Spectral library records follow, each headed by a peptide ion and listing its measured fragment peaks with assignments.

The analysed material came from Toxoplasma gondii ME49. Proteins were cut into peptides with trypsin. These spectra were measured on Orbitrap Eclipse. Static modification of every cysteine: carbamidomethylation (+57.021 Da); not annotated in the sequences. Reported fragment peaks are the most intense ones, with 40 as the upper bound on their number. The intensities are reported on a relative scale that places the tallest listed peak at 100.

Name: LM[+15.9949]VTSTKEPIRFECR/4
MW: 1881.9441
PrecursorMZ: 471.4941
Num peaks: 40
110.071 13
120.080 30 imm. F
129.102 33
136.075 26
147.113 14
169.133 13
175.119 24 y1
180.102 13
185.165 24
197.129 11 b2-CH4SO
199.180 40
201.123 10
219.116 11
227.176 10
233.165 10
262.140 13
335.149 13 y2
438.186 16
439.129 17
484.325 30
489.254 50 y7(2+)
498.253 13
553.212 17
553.777 23 y8(2+)
567.779 11
600.277 12
616.348 14
617.826 12 y9(2+)
656.825 13
668.347 20 y10(2+)
680.321 18
681.324 23
711.863 33 y11(2+)
716.276 100
753.377 14 y12-H2O(2+)
757.438 11
762.388 51 y12(2+)
816.915 11
828.392 29
829.370 36
Reliability: 0.99

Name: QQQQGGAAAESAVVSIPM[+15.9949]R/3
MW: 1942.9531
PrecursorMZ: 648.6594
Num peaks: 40
129.102 46
159.092 18
175.119 20 y1
240.098 18 b2-NH3
257.125 26 b2
270.109 34
298.154 20
349.666 25
355.210 28 y3-CH4SO
368.158 28 b3-NH3
385.184 74 b3
400.231 38 y7-H2O(2+)
419.209 60 y3
420.703 51
485.224 29
519.735 50
526.806 22
532.291 24 y4
555.328 63 y5-CH4SO
619.326 100 y5
627.286 20 b6
654.395 88 y6-CH4SO
681.298 19 b7-NH3
698.325 51 b7
718.396 95 y6
719.377 49
726.683 20
752.340 34 b8-NH3
753.465 51 y7-CH4SO
769.366 72 b8
817.462 46 y7
818.449 19
840.395 24 b9
854.433 22
888.495 19 y8
911.524 18
929.495 79
975.528 19 y9
1052.602 45
1089.527 24
Reliability: 0.99

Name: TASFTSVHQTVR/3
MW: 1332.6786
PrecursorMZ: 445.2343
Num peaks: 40
101.071 19 imm. Q
110.071 28 imm. H
120.081 37 imm. F
127.087 8
129.102 12
145.097 100 a2
147.112 7
155.081 10 b2-H2O
157.133 19
159.077 9 int(AS)
173.092 32 b2
175.119 32 y1
185.128 11
187.144 17
207.113 74 int(SF-CO)
215.139 7
235.108 23 int(SF)
266.124 8 int(HQ)
270.146 7
318.145 17
320.681 33 y5(2+)
375.235 13 y3
410.125 11
413.733 8 y7(2+)
464.255 29 y8(2+)
503.295 39 y4
547.320 19
562.288 8
573.334 8
581.806 8
602.365 7
618.364 8
637.337 12
640.354 64 y5
658.335 7
705.391 46
739.423 23 y6
776.426 15
826.454 44 y7
927.505 39 y8
Reliability: 0.99

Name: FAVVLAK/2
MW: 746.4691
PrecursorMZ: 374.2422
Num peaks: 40
70.065 7
72.081 8 imm. V
84.044 2
84.081 5 imm. K-NH3
86.096 9 imm. L/I
102.055 1
110.071 3
120.081 100 imm. F
129.102 9 y1-H2O
130.086 5 y1-NH3
136.076 10
143.118 3 int(AV-CO)
147.113 11 y1
171.113 6 int(AV)
171.149 5 int(VV-CO)
175.119 4
183.113 2
185.165 2 int(VL-CO)
191.118 24 a2
199.144 9 int(VV)
200.140 4 y2-H2O
213.160 4 int(VL)
218.150 19 y2
219.113 12 b2
225.160 2
270.181 12 int(AVV)
284.197 3 int(VLA)
312.229 6 int(VVL)
318.182 2 b3
323.710 2
331.234 17 y3
355.233 2
383.266 4 int(AVVL)
401.288 2
430.303 10 y4
529.371 13 y5
548.356 2
549.359 6
600.408 13 y6
646.411 2
Reliability: 0.99

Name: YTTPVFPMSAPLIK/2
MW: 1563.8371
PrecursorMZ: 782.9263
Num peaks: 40
120.080 5 imm. F
129.102 3 y1-H2O
136.075 10 imm. Y
147.113 5 y1
169.133 14 int(PV-CO)
192.102 5
197.128 25 int(PV)
230.081 5
237.124 7 a2
247.108 23 b2-H2O
260.198 4 y2
265.119 4 b2
280.166 10 int(TPV-H2O)
298.176 7 int(TPV)
344.197 13 int(PVF)
348.156 14 b3-H2O
387.171 3 int(PMSA)
428.753 10 y8(2+)
445.247 5 int(TPVF)
470.335 27 y4
502.287 16 y9(2+)
541.373 7 y5
600.349 13 y11(2+)
628.406 9 y6
641.867 10 y12-H2O(2+)
650.875 5 y12(2+)
710.394 6
730.360 6
759.447 7 y7
769.332 5
840.369 12
856.499 100 y8
940.497 3
953.453 12
1003.567 52 y9
1066.537 12
1102.634 12 y10
1199.688 45 y11
1280.635 3
1300.737 9 y12
Reliability: 0.99

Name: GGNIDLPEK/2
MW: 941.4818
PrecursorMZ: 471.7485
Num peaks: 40
84.080 15 imm. K-NH3
86.096 31 imm. L/I
87.055 48 a2
110.071 23
115.050 21 b2
120.080 6
129.102 16 y1-H2O
130.086 11 y1-NH3
147.112 23 y1
172.072 6 int(GN)
173.128 4
175.119 8
183.112 7
199.107 9 int(PE-CO)
200.139 13
201.123 5 int(ID-CO)
227.102 22 int(PE)
229.093 30 b3
229.118 4 int(ID)
240.134 12
258.146 10 y2-H2O
276.155 8 y2
297.156 9
314.182 6
337.189 4
340.187 4 int(LPE)
343.160 4 int(NID)
355.196 7 y3-H2O
373.208 100 y3
394.174 10
397.701 8
435.194 5
486.293 39 y4
601.320 49 y5
703.318 6
714.405 17 y6
724.390 8
732.319 5
811.420 8 y7-NH3
828.450 5 y7
Reliability: 0.99